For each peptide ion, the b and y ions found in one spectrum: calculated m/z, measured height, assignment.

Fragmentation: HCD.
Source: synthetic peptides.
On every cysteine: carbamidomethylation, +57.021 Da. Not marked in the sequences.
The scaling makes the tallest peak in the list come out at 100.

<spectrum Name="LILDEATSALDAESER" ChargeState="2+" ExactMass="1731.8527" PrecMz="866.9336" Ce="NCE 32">
<mz>175.119 227.175 391.194 455.286 584.329 591.273 655.366 706.300 819.384 890.421 977.453 1078.501 1149.538 1278.581 1393.608 1506.692</mz>
<intensity>26 100 30 11 11 70 34 36 45 42 80 97 62 32 55 43</intensity>
<ann>"y1" "b2" "y3" "b4" "b5" "y5" "b6" "y6" "y7" "y8" "y9" "y10" "y11" "y12" "y13" "y14"</ann>
</spectrum>

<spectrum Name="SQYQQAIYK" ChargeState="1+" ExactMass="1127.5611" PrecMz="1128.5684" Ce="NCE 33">
<mz>147.113 216.098 310.176 379.161 423.260 494.297 507.220 622.356 635.278 706.315 750.414 819.400 913.478</mz>
<intensity>8 79 29 45 22 41 35 26 38 100 14 20 18</intensity>
<ann>"y1" "b2" "y2" "b3" "y3" "y4" "b4" "y5" "b5" "b6" "y6" "b7" "y7"</ann>
</spectrum>

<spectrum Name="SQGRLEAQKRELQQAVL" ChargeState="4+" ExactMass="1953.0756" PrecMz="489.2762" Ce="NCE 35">
<mz>132.102 215.114 216.098 231.170 336.177 371.696 428.565 429.220 435.725 466.260 508.946 542.305 551.632 575.311 577.823 642.344 671.347 698.886 742.384 762.916 826.945 862.464 870.443</mz>
<intensity>100 2 29 10 6 4 2 5 2 5 29 12 21 13 3 8 16 11 10 47 25 33 3</intensity>
<ann>"y1" "b4++" "b2" "y2" "b6++" "b7++" "b11+++" "b4" "b8++" "b12+++" "b13+++" "b5" "b14+++" "b15+++" "b10++" "b11++" "b6" "b12++" "b7" "b13++" "b14++" "b15++" "b8"</ann>
</spectrum>

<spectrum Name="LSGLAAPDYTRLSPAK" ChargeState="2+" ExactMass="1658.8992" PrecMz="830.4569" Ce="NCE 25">
<mz>147.113 201.123 218.150 258.145 315.203 371.229 402.235 442.266 513.303 515.319 573.301 574.309 609.828 645.346 671.420 673.359 701.888 721.886 725.383 730.399 757.404 772.468 773.915 888.446 935.531 989.494 1050.558 1145.595 1147.611 1218.648 1258.679 1289.685 1345.711 1459.790 1513.801</mz>
<intensity>3 2 1 11 18 7 4 12 27 2 1 11 14 12 1 1 5 1 4 17 2 3 10 1 10 1 2 2 100 28 2 19 14 1 2</intensity>
<ann>"y1" "b2" "y2" "b3" "y3" "b4" "y4" "b5" "b6" "y5" "b11++" "y10++" "y11++" "y12++" "y6" "b13++" "y13++" "b14++" "b8" "y14++" "b15++" "y7" "y15++" "b9" "y8" "b10" "y9" "b11" "y10" "y11" "b12" "y12" "b13" "y14" "b15"</ann>
</spectrum>